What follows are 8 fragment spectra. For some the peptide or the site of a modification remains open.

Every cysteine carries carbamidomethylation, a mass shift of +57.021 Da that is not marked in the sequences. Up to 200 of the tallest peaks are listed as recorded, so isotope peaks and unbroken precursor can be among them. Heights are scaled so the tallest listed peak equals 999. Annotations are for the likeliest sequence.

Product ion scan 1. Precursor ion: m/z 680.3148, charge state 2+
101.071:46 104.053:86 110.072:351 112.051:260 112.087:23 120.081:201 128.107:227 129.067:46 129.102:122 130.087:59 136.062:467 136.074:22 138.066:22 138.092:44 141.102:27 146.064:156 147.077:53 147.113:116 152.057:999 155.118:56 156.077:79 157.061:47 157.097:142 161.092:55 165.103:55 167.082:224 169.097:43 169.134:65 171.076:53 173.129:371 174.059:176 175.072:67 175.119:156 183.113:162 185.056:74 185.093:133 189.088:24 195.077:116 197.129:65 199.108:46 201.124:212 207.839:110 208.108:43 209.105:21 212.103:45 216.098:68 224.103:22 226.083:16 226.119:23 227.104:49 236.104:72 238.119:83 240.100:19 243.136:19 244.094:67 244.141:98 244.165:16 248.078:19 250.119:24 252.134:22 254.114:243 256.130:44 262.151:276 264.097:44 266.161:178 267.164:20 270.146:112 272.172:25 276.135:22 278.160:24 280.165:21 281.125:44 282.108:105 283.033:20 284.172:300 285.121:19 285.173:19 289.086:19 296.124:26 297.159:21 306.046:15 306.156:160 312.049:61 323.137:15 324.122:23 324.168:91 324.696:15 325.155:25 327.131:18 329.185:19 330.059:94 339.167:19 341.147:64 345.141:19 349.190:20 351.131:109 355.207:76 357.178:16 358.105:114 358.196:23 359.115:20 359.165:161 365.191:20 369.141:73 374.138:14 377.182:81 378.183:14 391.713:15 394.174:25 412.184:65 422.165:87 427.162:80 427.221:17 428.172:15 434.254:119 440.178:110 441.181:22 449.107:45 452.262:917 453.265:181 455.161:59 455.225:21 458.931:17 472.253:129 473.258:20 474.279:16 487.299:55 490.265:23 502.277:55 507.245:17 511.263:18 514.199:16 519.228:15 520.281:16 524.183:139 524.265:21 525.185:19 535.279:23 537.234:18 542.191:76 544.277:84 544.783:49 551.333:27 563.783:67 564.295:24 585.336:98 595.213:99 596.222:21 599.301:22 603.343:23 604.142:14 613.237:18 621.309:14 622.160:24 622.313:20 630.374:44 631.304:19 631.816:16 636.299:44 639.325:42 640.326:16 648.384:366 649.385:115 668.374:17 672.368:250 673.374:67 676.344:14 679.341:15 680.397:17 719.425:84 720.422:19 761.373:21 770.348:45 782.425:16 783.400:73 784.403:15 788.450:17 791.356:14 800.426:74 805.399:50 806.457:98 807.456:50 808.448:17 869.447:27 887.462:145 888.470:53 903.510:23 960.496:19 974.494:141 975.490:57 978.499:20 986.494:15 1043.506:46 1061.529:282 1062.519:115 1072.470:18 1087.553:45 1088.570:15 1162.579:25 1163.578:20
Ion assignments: 175.119 y1+, 770.348 y6+, 1072.470 y9+, 201.124 b2+, 244.141 y2-H3PO4+, 359.165 y3-H3PO4+, 472.253 y4-H3PO4+, 585.336 y5-H3PO4+, 672.368 y6-H3PO4+, 800.426 y7-H3PO4+, 887.462 y8-H3PO4+, 974.494 y9-H3PO4+, 1061.529 y10-H3PO4+, 1162.579 y11-H3PO4+, 183.113 b2-H2O+, 270.146 b3-H2O+, 357.178 b4-H2O+, 173.129 a2+, 101.071 imm. Q, 112.087 imm. R-NH3, 473.258 y4-H3PO4+ isotope, 673.374 y6-H3PO4+ isotope, 888.470 y8-H3PO4+ isotope, 975.490 y9-H3PO4+ isotope, 1163.578 y11-H3PO4+ isotope
Best match: VTSSSQSLIDS(ph)R, 0.70; alternatively VTSSSQS(ph)LIDSR, 0.20
Species: Neurospora crassa

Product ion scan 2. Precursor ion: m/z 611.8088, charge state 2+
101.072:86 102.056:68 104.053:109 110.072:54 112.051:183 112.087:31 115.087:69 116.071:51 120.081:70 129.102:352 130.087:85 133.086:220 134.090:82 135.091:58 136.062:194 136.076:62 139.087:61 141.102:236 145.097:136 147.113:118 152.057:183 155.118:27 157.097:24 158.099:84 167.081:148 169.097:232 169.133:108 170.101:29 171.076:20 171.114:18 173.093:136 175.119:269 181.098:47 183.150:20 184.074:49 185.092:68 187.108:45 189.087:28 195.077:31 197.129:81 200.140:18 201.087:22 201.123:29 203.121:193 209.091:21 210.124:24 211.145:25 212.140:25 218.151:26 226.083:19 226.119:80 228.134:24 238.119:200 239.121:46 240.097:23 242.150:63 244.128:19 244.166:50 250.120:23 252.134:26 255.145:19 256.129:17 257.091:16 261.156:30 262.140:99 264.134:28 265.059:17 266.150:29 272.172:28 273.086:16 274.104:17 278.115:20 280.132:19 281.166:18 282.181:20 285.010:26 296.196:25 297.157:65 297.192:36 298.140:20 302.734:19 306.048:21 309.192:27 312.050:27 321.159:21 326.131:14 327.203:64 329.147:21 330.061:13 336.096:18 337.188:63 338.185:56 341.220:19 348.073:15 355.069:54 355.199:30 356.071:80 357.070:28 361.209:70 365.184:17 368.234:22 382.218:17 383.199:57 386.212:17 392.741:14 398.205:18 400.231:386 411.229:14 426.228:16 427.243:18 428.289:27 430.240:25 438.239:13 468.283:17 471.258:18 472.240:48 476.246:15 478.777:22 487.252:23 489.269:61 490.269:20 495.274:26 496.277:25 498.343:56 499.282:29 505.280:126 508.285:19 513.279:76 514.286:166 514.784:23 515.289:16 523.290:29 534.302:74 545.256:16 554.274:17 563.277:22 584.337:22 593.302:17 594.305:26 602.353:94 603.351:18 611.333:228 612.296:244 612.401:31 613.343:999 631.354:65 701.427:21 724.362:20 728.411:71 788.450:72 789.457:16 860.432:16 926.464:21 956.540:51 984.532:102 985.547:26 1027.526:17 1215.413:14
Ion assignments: 147.113 y1+, 262.140 y2+, 361.209 y3+, 489.269 y4+, 602.353 y5+, 701.427 y6+, 788.450 y7+, 169.097 b2+, 336.096 b3+, 129.102 y1-H2O+, 130.087 y1-NH3+, 244.128 y2-H2O+, 471.258 y4-H2O+, 472.240 y4-NH3+, 584.337 y5-H2O+, 386.212 y7-NH3++, 956.540 y9-H3PO4+, 478.777 y9-H3PO4++, 238.119 b3-H3PO4+, 337.188 b4-H3PO4+, 523.290 b6-H3PO4+, 141.102 a2+, 341.220 int(VIQ), 101.072 imm. Q, 170.101 b2+ isotope, 239.121 b3-H3PO4+ isotope, 490.269 y4+ isotope, 603.351 y5+ isotope, 789.457 y7+ isotope
Best match: APS(ph)VSVIQVDK, 0.98
Chemical formula: C50H88N13O20P
Precursor error: +2.0 ppm
Share of listed intensity explained: 22%
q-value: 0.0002
Species: Neurospora crassa

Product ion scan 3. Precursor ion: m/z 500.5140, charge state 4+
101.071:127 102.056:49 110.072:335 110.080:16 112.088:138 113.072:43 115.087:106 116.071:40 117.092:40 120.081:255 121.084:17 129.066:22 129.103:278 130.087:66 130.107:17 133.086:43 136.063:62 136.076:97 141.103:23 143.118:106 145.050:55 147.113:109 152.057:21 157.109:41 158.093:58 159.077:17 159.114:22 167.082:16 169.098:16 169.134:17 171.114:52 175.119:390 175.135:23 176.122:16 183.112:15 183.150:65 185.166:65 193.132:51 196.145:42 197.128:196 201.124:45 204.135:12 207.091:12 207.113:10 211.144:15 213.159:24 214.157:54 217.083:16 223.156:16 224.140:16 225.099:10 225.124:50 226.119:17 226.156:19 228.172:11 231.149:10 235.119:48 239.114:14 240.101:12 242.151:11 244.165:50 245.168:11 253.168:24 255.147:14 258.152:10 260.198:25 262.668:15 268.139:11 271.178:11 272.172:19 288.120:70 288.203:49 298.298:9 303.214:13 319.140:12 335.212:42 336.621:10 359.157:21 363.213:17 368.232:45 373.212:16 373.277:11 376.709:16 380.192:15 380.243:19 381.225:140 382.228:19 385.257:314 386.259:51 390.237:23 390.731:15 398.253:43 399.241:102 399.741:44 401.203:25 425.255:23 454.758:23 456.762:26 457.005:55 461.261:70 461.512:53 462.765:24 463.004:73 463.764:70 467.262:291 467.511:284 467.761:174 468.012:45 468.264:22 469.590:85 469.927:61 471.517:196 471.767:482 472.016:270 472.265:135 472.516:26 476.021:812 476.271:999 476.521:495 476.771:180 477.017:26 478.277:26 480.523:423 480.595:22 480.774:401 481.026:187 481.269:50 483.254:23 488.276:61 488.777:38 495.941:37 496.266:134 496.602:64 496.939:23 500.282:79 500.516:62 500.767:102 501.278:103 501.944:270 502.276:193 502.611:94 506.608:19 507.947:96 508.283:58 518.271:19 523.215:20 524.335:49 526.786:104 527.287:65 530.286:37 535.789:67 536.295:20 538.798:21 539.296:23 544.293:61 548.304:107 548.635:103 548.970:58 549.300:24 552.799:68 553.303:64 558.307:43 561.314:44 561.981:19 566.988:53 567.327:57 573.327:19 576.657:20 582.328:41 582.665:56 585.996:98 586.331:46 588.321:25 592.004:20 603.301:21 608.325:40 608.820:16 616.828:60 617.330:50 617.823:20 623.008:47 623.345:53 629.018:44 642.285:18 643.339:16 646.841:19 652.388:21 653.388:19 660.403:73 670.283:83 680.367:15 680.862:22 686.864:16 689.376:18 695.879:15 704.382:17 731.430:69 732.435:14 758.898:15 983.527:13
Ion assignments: 175.119 y1+, 288.203 y2+, 385.257 y3+, 193.132 y3++, 335.212 y5++, 399.241 y6++, 463.764 y7++, 401.203 y13++++, 242.151 b2+, 398.253 b3+, 425.255 b7++, 157.109 y1-H2O+, 158.093 y1-NH3+, 368.232 y3-NH3+, 524.335 y4-NH3+, 262.668 y4-NH3++, 652.388 y5-NH3+, 390.731 y6-NH3++, 454.758 y7-H2O++, 526.786 y9-H3PO4++, 224.140 b2-H2O+, 225.124 b2-NH3+, 380.243 b3-H2O+, 381.225 b3-NH3+, 478.277 b4-NH3+, 488.276 b9-H3PO4++, 552.799 b10-H3PO4++, 616.828 b11-H3PO4++, 680.862 b12-H3PO4++, 101.071 a1+, 214.157 a2+, 476.021 parent-H3PO4++++, 500.516 parent++++, 102.056 imm. E, 112.088 imm. R-NH3, 176.122 y1+ isotope, 382.228 b3-NH3+ isotope, 386.259 y3+ isotope, 399.741 y6++ isotope, 476.271 parent-H3PO4++++ isotope, 476.521 parent-H3PO4++++ 2nd isotope, 476.771 parent-H3PO4++++ 3rd isotope, 488.777 b9-H3PO4++ isotope, 500.767 parent++++ isotope, 527.287 y9-H3PO4++ isotope, 553.303 b10-H3PO4++ isotope, 617.330 b11-H3PO4++ isotope
Best match: QLRPPTRGS(ph)EQQRPLR, 0.60; alternatively QLRPPT(ph)RGSEQQRPLR, 0.35
Species: Neurospora crassa

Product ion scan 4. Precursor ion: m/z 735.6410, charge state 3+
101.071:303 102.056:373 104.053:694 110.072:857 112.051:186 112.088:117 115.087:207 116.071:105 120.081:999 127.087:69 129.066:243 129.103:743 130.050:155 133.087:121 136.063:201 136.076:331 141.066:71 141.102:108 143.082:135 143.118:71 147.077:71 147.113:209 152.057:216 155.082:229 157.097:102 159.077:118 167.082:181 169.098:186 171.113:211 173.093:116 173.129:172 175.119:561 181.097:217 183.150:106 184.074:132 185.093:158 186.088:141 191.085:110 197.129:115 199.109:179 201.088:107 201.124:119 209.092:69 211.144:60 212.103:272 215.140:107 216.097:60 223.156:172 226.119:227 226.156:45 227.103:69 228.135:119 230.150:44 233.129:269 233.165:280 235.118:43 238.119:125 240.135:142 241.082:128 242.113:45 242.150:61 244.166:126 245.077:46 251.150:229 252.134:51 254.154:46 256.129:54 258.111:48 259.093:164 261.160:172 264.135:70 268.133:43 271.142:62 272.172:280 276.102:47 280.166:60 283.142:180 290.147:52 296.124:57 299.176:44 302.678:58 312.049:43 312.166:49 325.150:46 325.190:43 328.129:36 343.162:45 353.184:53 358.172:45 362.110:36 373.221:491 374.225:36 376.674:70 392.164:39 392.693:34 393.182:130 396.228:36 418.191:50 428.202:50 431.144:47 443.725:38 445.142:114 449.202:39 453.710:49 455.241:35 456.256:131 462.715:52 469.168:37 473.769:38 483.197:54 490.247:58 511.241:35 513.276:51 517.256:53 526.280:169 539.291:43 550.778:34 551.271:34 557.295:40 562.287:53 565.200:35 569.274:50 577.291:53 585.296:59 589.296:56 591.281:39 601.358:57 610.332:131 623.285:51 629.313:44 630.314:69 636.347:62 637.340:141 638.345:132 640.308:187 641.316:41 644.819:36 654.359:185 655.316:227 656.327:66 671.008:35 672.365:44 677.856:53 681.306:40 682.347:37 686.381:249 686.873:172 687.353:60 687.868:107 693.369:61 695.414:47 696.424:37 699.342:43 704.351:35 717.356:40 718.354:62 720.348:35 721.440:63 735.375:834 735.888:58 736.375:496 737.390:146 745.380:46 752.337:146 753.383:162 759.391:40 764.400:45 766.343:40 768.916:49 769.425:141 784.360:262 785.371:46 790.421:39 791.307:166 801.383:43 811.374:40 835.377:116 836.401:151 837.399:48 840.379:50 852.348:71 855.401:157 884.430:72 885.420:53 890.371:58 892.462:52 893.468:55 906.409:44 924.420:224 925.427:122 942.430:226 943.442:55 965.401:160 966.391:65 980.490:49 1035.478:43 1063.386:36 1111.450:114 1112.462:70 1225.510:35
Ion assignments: 175.119 y1+, 373.221 y3+, 752.337 y6+, 376.674 y6++, 251.150 b2+, 455.241 b4+, 526.280 b5+, 655.316 b6+, 784.360 b7+, 392.693 b7++, 855.401 b8+, 428.202 b8++, 942.430 b9+, 456.256 y4-H3PO4+, 557.295 y5-H3PO4+, 654.359 y6-H3PO4+, 835.377 y7-H3PO4+, 418.191 y7-H3PO4++, 906.409 y8-H3PO4+, 453.710 y8-H3PO4++, 766.343 b7-H2O+, 924.420 b9-H2O+, 462.715 b9-H2O++, 223.156 a2+, 276.102 int(SMG), 102.056 imm. E, 104.053 imm. M, 110.072 imm. H, 112.088 imm. R-NH3, 120.081 imm. F, 374.225 y3+ isotope, 925.427 b9-H2O+ isotope
Best match: HLGFAEEASMGAAT(ph)PTT(ph)PTR, 0.95
Chemical formula: C87H139N25O36P2S
Precursor error: +0.1 ppm
Share of listed intensity explained: 29%
Species: Neurospora crassa

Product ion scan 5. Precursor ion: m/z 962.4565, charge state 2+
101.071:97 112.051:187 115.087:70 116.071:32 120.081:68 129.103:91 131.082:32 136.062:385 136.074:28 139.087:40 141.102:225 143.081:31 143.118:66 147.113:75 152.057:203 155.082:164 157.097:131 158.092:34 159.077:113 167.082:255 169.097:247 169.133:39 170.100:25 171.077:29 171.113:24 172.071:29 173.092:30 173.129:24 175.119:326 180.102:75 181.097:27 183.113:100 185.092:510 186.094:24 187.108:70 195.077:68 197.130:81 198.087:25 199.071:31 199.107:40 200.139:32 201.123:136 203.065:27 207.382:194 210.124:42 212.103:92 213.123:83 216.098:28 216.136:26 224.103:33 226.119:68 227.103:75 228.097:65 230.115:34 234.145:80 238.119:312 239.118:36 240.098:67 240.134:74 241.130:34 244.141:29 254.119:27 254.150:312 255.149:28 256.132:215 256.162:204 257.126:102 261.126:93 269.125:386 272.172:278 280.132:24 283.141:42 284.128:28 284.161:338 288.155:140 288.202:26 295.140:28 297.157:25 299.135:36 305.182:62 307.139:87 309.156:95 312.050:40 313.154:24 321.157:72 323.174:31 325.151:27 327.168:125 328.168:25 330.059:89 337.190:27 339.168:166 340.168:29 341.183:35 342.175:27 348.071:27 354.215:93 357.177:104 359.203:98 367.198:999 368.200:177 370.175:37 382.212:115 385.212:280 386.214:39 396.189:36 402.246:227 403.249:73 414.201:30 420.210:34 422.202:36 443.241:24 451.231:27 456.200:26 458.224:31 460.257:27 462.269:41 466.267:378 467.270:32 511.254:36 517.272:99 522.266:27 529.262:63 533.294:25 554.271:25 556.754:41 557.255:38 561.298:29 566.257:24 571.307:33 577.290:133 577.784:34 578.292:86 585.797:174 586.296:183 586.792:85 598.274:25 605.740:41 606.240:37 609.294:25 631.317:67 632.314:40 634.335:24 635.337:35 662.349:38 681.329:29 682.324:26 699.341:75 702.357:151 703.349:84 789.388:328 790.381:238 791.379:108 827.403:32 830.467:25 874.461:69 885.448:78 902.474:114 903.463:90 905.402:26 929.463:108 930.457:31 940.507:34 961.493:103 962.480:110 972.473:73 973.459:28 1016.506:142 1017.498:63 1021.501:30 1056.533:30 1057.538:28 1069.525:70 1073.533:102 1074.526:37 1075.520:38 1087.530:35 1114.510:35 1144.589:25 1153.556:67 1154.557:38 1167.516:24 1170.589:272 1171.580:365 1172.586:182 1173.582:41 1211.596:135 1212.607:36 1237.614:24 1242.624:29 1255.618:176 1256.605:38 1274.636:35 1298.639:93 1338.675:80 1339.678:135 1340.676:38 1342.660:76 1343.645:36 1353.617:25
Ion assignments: 175.119 y1+, 272.172 y2+, 359.203 y3+, 460.257 y4+, 561.298 y5+, 662.349 y6+, 1353.617 y13+, 185.092 b2+, 284.161 b3+, 385.212 b4+, 571.307 b6+, 158.092 y1-NH3+, 255.149 y2-NH3+, 342.175 y3-NH3+, 929.463 y9-H2O+, 1016.506 y10-H3PO4+, 1087.530 y11-H3PO4+, 1167.516 y11-H2O+, 1255.618 y13-H3PO4+, 1342.660 y14-H3PO4+, 167.082 b2-H2O+, 367.198 b4-H2O+, 466.267 b5-H2O+, 157.097 a2+, 240.134 int(PAA), 288.155 int(TVS), 327.168 int(SPAA), 186.094 b2+ isotope, 328.168 int(SPAA) isotope, 368.200 b4-H2O+ isotope, 386.214 b4+ isotope, 467.270 b5-H2O+ isotope
Best match: (ac)-AAVTVSPAAS(ph)PTSTTTSPR, 0.80; alternatively (ac)-AAVTVSPAASPTS(ph)TTTSPR, 0.10; alternatively (ac)-AAVTVSPAASPT(ph)STTTSPR, 0.05
Species: Neurospora crassa

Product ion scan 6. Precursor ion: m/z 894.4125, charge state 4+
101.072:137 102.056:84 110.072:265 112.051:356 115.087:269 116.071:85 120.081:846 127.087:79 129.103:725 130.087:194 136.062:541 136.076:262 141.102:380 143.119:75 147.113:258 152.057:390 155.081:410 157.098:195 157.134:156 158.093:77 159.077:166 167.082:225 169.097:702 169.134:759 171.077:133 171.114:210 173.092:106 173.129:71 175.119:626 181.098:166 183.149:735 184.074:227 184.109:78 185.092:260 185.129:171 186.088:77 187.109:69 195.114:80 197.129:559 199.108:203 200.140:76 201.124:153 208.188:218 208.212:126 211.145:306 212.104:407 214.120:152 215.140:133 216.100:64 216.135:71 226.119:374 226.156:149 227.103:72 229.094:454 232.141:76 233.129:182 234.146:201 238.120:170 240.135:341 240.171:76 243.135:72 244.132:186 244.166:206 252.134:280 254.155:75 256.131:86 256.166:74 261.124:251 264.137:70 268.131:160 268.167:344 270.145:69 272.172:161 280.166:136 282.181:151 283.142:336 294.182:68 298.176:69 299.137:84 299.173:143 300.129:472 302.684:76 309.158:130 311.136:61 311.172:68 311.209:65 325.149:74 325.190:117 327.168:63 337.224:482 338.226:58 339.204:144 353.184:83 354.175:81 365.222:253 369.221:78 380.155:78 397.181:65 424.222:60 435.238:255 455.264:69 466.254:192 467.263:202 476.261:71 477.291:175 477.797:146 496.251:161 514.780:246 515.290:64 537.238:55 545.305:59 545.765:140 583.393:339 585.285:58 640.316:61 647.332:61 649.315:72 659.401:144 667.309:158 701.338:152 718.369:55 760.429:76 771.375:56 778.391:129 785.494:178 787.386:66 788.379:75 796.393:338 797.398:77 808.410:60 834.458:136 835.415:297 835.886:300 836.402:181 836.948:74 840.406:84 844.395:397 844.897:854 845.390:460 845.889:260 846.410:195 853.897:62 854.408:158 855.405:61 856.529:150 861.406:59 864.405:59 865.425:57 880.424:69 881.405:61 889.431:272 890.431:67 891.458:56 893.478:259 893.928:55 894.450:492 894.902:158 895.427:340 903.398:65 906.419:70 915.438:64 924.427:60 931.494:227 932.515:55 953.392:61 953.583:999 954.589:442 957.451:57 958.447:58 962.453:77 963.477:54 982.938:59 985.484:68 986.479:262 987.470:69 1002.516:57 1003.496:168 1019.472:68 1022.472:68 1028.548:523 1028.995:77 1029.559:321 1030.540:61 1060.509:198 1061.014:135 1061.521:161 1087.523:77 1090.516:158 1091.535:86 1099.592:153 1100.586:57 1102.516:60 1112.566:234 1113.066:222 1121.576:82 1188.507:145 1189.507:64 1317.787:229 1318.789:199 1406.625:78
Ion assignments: 175.119 y1+, 435.238 y3+, 834.458 y7+, 931.494 y8+, 466.254 y8++, 311.172 y8+++, 1028.548 y9+, 514.780 y9++, 1099.592 y10+, 962.453 y18++, 1060.509 y20++, 796.393 y23+++, 244.132 b2+, 1188.507 b11+, 158.093 y1-NH3+, 903.398 y17-NH3++, 1087.523 y21-NH3++, 226.119 b2-H2O+, 227.103 b2-NH3+, 667.309 b6-H3PO4+, 1019.472 b10-H3PO4+, 1090.516 b11-H3PO4+, 545.765 b11-H3PO4++, 216.135 a2+, 101.072 imm. Q, 102.056 imm. E, 136.076 imm. Y, 1029.559 y9+ isotope, 1061.014 y20++ isotope, 1061.521 y20++ 2nd isotope, 1100.586 y10+ isotope, 1189.507 b11+ isotope
Best match: DKES(ph)PQPSPAAPVAPVTADTSM(ox)SDAPPPSSKPYR, 0.80; alternatively DKESPQPS(ph)PAAPVAPVTADTSM(ox)SDAPPPSSKPYR, 0.05
Species: Neurospora crassa

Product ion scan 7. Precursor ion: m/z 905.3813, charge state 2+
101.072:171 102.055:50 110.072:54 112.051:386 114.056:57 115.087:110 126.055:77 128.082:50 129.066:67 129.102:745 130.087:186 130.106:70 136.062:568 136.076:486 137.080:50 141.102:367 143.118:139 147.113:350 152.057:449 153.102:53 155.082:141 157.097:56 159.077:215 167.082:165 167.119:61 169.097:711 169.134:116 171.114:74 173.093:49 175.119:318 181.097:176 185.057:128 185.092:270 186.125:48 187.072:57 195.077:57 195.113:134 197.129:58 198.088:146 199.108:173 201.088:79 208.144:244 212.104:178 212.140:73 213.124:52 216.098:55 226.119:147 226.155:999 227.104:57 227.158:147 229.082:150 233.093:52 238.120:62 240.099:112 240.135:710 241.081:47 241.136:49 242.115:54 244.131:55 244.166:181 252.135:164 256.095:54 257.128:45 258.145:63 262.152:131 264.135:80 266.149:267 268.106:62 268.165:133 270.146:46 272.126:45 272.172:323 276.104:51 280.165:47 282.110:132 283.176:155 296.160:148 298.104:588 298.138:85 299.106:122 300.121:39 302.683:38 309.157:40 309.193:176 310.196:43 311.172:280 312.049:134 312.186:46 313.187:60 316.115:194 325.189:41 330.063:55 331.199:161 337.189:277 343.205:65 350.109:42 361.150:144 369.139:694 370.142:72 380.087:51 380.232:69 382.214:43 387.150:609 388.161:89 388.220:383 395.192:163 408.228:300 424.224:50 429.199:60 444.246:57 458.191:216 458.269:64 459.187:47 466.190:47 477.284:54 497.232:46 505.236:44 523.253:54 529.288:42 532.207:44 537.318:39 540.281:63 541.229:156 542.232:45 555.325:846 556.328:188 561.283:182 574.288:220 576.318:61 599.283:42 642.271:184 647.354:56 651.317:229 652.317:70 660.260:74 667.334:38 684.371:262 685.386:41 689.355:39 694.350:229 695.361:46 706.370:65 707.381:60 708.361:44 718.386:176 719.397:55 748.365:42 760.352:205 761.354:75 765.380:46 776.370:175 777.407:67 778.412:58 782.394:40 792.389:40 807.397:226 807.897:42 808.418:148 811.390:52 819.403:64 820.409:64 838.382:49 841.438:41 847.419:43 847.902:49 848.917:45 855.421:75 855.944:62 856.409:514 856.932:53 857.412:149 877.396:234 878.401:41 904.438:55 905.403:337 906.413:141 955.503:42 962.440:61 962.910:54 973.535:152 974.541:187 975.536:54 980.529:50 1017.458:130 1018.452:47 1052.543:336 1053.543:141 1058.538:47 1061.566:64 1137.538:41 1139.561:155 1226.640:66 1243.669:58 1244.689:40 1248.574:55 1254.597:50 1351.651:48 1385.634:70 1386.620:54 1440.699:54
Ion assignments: 175.119 y1+, 262.152 y2+, 458.269 y4+, 555.325 y5+, 684.371 y6+, 856.409 y8+, 955.503 y9+, 1052.543 y10+, 1139.561 y11+, 1254.597 y12+, 1351.651 y13+, 129.066 b2+, 343.205 y3-H2O+, 537.318 y5-H2O+, 667.334 y6-NH3+, 561.283 y11-H2O++, 361.150 b4-H3PO4+, 660.260 b7-H3PO4+, 101.072 a2+, 264.135 a3+, 102.055 imm. E, 136.076 imm. Y, 137.080 imm. Y isotope, 556.328 y5+ isotope, 857.412 y8+ isotope, 1053.543 y10+ isotope
Best match: AGYS(ph)PDSPVGDEPPVSR, 0.80; alternatively AGYSPDS(ph)PVGDEPPVSR, 0.10
Species: Neurospora crassa

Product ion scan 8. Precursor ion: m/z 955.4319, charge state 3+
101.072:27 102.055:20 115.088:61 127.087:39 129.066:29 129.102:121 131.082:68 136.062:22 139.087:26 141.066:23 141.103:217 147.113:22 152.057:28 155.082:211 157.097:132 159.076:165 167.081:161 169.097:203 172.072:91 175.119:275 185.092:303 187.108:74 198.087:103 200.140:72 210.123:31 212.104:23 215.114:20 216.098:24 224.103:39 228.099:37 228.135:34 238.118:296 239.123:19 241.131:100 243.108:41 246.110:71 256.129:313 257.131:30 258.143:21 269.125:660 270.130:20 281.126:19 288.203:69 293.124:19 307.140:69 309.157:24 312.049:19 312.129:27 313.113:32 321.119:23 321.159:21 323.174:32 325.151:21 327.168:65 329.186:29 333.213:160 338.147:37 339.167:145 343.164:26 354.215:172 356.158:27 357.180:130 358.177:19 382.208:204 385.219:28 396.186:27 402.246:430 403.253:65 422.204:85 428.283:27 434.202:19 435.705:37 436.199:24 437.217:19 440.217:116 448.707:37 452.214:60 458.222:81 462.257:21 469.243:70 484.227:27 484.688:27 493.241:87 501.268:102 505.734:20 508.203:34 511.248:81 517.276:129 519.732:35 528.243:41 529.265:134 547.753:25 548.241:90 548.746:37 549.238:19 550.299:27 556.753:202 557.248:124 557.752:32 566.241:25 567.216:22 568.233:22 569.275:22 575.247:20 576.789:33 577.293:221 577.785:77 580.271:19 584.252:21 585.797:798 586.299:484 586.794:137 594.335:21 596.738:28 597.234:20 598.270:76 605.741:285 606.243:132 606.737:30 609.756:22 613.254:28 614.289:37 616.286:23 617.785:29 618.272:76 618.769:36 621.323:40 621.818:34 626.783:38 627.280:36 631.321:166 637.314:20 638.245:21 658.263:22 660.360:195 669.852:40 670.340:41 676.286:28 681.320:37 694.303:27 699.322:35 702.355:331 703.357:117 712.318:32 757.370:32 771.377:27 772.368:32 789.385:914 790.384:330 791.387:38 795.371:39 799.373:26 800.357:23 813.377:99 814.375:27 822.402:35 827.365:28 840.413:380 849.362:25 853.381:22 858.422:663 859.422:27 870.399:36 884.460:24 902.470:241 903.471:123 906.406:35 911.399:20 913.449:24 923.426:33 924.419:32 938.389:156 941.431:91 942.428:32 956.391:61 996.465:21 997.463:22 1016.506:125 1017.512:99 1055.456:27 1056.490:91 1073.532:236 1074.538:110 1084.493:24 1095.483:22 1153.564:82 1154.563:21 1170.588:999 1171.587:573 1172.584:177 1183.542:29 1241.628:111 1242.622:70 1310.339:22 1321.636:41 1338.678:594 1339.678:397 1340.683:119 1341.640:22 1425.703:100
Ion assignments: 175.119 y1+, 288.203 y2+, 402.246 y3+, 517.276 y4+, 631.321 y5+, 702.355 y6+, 789.385 y7+, 902.470 y8+, 1016.506 y9+, 1073.532 y10+, 1170.588 y11+, 585.797 y11++, 1241.628 y12+, 621.323 y12++, 1338.678 y13+, 669.852 y13++, 1425.703 y14+, 913.449 y19++, 185.092 b2+, 256.129 b3+, 357.180 b4+, 458.222 b5+, 529.265 b6+, 385.219 y3-NH3+, 614.289 y5-NH3+, 343.164 y6-NH3++, 771.377 y7-H2O+, 772.368 y7-NH3+, 884.460 y8-H2O+, 1153.564 y11-NH3+, 576.789 y11-H2O++, 1321.636 y13-NH3+, 167.081 b2-H2O+, 238.118 b3-H2O+, 339.167 b4-H2O+, 440.217 b5-H2O+, 511.248 b6-H2O+, 699.322 b8-H3PO4+, 813.377 b9-H3PO4+, 870.399 b10-H3PO4+, 941.431 b11-H3PO4+, 1183.542 b14-H3PO4+, 157.097 a2+, 228.135 a3+, 501.268 a6+, 101.072 int(GA-CO), 127.087 int(PG-CO), 129.066 int(GA), 131.082 int(SA-CO), 141.066 int(SA-H2O), 141.103 int(PA-CO), 155.082 int(PG), 159.076 int(SA), 169.097 int(PA), 172.072 int(NG), 198.087 int(TN-H2O), 216.098 int(TN), 228.099 int(SAS-H2O), 243.108 int(NGA), 246.110 int(SAS), 269.125 int(PGN), 323.174 int(PAPG), 327.168 int(ASPA), 382.208 int(PGNL), 437.217 int(PAPGN), 469.243 int(PGNLS), 550.299 int(PAPGNL), 239.123 b3-H2O+ isotope, 257.131 b3+ isotope, 270.130 int(PGN) isotope, 403.253 y3+ isotope, 586.299 y11++ isotope, 703.357 y6+ isotope, 790.384 y7+ isotope, 791.387 y7+ 2nd isotope, 814.375 b9-H3PO4+ isotope, 903.471 y8+ isotope, 942.428 b11-H3PO4+ isotope, 1017.512 y9+ isotope, 1074.538 y10+ isotope, 1154.563 y11-NH3+ isotope, 1171.587 y11+ isotope, 1172.584 y11+ 2nd isotope, 1242.622 y12+ isotope, 1339.678 y13+ isotope, 1340.683 y13+ 2nd isotope
Best match: PSATTAS(ph)TNGANGASASPAPGNLSANDNIR, 0.60; alternatively PSATTAST(ph)NGANGASASPAPGNLSANDNIR, 0.35
Species: Neurospora crassa

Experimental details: Sample origin: Neurospora crassa. The protease here was trypsin. The mass spectrometer used for acquisition was Q Exactive.